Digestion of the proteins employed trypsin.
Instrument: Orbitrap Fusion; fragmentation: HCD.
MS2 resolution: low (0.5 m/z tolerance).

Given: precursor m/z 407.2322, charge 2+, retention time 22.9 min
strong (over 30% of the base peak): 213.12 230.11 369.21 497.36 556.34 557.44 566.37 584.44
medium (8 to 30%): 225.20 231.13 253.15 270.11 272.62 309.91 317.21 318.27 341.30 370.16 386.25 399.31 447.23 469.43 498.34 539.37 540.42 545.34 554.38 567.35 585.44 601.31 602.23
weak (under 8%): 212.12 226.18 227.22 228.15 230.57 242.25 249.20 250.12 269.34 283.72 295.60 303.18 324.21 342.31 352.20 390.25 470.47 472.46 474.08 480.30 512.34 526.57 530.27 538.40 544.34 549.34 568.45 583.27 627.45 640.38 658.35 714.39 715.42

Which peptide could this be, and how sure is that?
RLVQSPN
Probability: 0.98

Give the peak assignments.
230.11: y2; 584.44: b5; 497.36: b4; 369.21: b3; 566.37: b5-H2O; 585.44: b5 13C; 341.30: a3; 270.11: b2; 498.34: b4 13C; 370.16: b3 13C; 317.21: y3; 253.15: b2-NH3; 544.34: y5; 352.20: b3-NH3; 212.12: y2-H2O; 480.30: b4-NH3; 640.38: y6-NH3; 242.25: a2

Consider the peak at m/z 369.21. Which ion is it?
The ion b3 gives the peak at m/z 369.21; it corresponds to the first 3 residues (RLV), charge 1+.

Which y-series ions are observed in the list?
y2, y3 and y5.

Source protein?
Small ribosomal subunit protein eS27z (RPS27A, O64650), residues 25 to 31 (other genes whose proteins hold it: 3).

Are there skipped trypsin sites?
1 (after R1).